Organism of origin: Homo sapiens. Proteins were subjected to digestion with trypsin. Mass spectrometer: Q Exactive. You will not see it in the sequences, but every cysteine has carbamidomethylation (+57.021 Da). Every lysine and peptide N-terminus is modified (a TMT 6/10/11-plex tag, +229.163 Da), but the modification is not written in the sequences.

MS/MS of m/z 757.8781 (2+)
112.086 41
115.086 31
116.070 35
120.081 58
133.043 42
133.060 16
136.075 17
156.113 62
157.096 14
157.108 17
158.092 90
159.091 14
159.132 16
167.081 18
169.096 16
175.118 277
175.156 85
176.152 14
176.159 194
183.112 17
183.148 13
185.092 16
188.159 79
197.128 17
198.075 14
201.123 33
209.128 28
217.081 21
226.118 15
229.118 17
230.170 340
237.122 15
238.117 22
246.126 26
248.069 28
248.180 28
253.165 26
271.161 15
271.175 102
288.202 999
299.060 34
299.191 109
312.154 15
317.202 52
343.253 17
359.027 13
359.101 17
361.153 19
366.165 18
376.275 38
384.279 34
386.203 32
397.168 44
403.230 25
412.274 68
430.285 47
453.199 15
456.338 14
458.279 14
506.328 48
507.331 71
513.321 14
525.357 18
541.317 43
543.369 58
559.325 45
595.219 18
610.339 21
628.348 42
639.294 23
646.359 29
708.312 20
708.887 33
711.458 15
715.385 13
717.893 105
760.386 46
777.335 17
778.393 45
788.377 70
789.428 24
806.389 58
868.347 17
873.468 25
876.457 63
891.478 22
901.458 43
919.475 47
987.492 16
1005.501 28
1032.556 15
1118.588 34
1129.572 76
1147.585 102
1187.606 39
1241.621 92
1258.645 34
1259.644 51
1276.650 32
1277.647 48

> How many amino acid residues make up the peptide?
The peptide has 10 residues.

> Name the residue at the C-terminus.
Arginine (R).

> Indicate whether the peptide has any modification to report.
Yep: phosphorylation on S1.

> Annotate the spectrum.
y1 at 175.118; y2 at 288.202; y3 at 403.230; y6 at 789.428; y7 at 876.457; y8 at 1005.501; y9 at 1118.588; b1 at 397.168; b3 at 639.294; y1-H2O at 157.108; y1-NH3 at 158.092; y2-NH3 at 271.175; y3-NH3 at 386.203; y8-H2O at 987.492; b2-H3PO4 at 412.274; b3-H3PO4 at 541.317; b4-H3PO4 at 628.348; b4-H2O at 708.312; b5-H3PO4 at 788.377; b5-H2O at 868.347; b6-H3PO4 at 901.458; b8-H3PO4 at 1129.572; parent-H3PO4^2+ at 708.887; int. LD-CO at 201.123; int. ES at 217.081; int. LD at 229.118; int. SC at 248.069; int. SCL at 361.153; R-NH3 immonium at 112.086; C(cam) immonium at 133.043; cleaved tag at 230.170

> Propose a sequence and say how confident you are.
#1 S(ph)LESCLLDLR: confident